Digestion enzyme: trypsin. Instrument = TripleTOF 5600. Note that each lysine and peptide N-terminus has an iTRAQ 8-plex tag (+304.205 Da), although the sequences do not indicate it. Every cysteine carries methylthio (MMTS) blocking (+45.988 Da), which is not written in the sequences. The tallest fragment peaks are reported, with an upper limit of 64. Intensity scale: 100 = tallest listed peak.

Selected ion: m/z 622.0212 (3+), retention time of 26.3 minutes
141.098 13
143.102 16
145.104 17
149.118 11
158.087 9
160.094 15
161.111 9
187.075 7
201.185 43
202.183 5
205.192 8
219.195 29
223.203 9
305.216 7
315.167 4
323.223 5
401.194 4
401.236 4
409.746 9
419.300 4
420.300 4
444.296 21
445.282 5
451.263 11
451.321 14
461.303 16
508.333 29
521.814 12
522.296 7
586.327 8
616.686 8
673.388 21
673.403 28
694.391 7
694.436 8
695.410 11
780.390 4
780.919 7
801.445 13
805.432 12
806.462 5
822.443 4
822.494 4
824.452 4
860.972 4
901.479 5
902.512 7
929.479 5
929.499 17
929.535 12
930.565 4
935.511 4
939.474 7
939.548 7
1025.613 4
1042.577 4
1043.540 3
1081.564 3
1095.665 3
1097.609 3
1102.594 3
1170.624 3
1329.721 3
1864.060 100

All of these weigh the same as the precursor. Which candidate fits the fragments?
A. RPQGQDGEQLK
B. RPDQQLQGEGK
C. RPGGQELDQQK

B fits best.

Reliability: confident, 99%
Assigned peaks:
mz,ion
451.321,y1
508.333,y2
694.391,y4
822.443,y5
461.303,b1
673.388,b3
801.445,b4
401.236,b4(2+)
929.499,b5
1042.577,b6
1170.624,b7
805.432,y5-NH3